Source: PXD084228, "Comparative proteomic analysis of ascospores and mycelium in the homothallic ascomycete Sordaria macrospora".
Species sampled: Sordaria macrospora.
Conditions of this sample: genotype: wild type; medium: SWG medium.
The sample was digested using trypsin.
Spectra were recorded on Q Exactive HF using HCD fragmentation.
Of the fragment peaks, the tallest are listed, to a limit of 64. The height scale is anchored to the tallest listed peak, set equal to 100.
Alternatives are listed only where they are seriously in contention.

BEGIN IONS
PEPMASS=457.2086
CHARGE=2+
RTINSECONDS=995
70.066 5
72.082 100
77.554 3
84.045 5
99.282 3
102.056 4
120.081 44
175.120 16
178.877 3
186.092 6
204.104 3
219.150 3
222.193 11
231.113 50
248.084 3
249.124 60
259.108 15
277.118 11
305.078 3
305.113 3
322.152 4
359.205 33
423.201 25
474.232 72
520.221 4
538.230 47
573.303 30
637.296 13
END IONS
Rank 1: EFVDTM[+15.9949]R (confident, 99%)
Modified residues: oxidation on M6
Formula: C38H60N10O14S
Mass error: +1.7 ppm
Matched intensity: 84%
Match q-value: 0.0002
From protein: ATP citrate synthase (acl1, A0A8S8ZNB4)
Protein positions: 518-524
Organism: Sordaria macrospora
Order not fixed by the main ion series: E1-F2
Peak assignments: 72.082 [immonium V] | 84.045 [immonium E-H2O] | 102.056 [a1] | 120.081 [immonium F] | 175.120 [y1] | 249.124 [a2] | 259.108 [b2-H2O] | 277.118 [b2] | 322.152 [y2] | 359.205 [y3-CH4SO] | 423.201 [y3] | 474.232 [y4-CH4SO] | 520.221 [y4-H2O] | 538.230 [y4] | 573.303 [y5-CH4SO] | 637.296 [y5]